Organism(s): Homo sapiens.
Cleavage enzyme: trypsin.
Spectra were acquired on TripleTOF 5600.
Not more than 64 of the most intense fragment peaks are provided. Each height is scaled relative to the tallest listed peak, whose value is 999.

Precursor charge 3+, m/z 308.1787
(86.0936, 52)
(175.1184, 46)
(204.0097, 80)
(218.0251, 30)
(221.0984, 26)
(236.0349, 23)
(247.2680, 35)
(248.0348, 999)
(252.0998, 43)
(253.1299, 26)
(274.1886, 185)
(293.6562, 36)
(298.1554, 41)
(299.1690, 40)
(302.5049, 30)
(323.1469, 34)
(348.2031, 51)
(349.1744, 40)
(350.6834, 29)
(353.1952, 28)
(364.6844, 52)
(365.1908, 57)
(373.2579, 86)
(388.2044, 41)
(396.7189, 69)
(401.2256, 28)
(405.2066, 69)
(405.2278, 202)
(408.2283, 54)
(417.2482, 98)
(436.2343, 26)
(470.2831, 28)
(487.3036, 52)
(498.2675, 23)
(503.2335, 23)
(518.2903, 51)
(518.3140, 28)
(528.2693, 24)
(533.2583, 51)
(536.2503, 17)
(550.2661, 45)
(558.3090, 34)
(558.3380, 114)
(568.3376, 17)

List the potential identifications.
LNHANVVR 0.99

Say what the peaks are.
175.1184 y1, 274.1886 y2, 373.2579 y3, 487.3036 y4, 558.3380 y5, 348.2031 y6++, 405.2278 y7++, 365.1908 b3, 436.2343 b4, 550.2661 b5, 470.2831 y4-NH3, 396.7189 y7-NH3++, 533.2583 b5-NH3, 302.5049 precursor-NH3+++, 323.1469 internal NHA, 86.0936 imm(L/I)

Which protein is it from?
Inactive tyrosine-protein kinase 7 (PTK7, Q13308), residues 853 to 860.